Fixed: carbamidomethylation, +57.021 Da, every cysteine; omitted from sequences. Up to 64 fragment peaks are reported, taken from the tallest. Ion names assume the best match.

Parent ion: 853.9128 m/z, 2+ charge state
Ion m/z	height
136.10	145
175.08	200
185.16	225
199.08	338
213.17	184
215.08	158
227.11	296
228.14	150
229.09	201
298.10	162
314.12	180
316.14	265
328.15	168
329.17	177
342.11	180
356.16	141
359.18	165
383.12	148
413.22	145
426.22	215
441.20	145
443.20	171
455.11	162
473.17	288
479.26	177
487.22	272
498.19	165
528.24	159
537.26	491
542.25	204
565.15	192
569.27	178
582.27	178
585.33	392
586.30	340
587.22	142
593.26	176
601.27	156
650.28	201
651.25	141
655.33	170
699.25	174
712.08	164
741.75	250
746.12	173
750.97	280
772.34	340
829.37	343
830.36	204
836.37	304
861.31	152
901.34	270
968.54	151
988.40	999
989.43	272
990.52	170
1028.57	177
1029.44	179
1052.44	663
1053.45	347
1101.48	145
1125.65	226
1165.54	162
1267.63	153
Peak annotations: y1+ +R at 175.08; y4+ +SM(+15.99)Q at 537.26; y5+ +I at 650.28; y6+ +W at 836.37; y8+ +SE at 1052.44; y9+ +I at 1165.54; b2+ +VD at 215.08; b3+ +V at 314.12; b5+ +NN at 542.25; b6+ +I at 655.33; a9+ at 1029.44; y8+ isotope at 1053.45
Proposed peptide: VDVNNISEWISM(+15.99)QR
P(correct): 0.90
Modifications: oxidation on M12
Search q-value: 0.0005
Order not fixed by the main ion series: V1-D2, S7-E8, S11-Q13

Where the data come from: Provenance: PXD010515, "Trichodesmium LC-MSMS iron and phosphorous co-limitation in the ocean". Origin (species): Trichodesmium erythraeum IMS101. Experimental condition: strain: IMS101. Digestion was done with trypsin. The instrument used was Orbitrap Fusion. Fragment tolerance: 0.5 m/z.